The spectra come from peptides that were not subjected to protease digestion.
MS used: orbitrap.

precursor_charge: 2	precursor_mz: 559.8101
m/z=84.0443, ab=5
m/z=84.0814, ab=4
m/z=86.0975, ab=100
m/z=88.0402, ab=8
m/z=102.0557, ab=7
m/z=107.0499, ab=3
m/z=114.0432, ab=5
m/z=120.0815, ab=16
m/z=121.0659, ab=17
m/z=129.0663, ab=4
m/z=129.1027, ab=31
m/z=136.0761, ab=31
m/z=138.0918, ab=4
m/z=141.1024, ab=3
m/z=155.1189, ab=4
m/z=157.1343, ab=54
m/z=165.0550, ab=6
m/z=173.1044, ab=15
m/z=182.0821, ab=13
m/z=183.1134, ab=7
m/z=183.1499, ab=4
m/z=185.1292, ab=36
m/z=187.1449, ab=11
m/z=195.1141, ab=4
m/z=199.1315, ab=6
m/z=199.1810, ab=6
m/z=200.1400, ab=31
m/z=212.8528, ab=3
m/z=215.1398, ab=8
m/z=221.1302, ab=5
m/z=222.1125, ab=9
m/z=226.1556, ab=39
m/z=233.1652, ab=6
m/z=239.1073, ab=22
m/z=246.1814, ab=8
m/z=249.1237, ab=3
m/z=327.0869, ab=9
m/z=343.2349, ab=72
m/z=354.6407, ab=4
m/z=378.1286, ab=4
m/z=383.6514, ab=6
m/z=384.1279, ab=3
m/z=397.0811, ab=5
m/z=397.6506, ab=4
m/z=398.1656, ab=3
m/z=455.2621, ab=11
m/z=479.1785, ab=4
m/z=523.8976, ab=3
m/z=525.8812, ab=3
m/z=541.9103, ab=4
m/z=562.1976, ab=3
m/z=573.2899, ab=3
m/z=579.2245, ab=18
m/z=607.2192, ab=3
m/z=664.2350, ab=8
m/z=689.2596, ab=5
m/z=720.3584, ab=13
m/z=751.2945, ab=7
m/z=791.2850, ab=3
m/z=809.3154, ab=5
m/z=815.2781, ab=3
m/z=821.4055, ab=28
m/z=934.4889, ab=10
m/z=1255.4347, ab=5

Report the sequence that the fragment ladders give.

For the precursor at m/z 559.8101 in charge state 2+, the neutral mass is 1117.606 Da.

Stepping through the y ions from the C-terminus, beginning from water plus a proton (19.018):
y2 246.1814: +227.1636 = perhaps K + V (order unknown)
y3 343.2349: +97.0535 = P
y5 573.2899: +230.0550 = maybe D + D
y6 720.3584: +147.0685 = F
y7 821.4055: +101.0471 = T
y8 934.4889: +113.0834 = L/I
Interval from the last y ion to the full peptide (MH+): 184.12 = perhaps A + L/I (order unknown)

What the steps support is <184.12>LTF<230.0550>P<227.1636>; they leave the rest open. Any L could be I.

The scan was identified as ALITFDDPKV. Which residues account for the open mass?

184.12: AL, 184.121 by calculation
230.0550: DD, 230.054 by calculation
227.1636: KV, 227.163 by calculation
Calculated mass 1117.602 Da; observed 1117.606 Da.

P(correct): 99%
Ion assignments: 86.0975 is immonium L/I | 343.2349 is y3 | 157.1343 is a2 | 226.1556 is int. PK | 185.1292 is b2 | 821.4055 is y7 | 120.0815 is immonium F | 720.3584 is y6 | 187.1449 is int. IT-CO | 934.4889 is y8 | 215.1398 is int. IT | 246.1814 is y2 | 88.0402 is immonium D | 221.1302 is int. TF-CO | 479.1785 is int. TFDD | 84.0814 is immonium K-NH3 | 378.1286 is int. FDD | 249.1237 is int. TF | 573.2899 is y5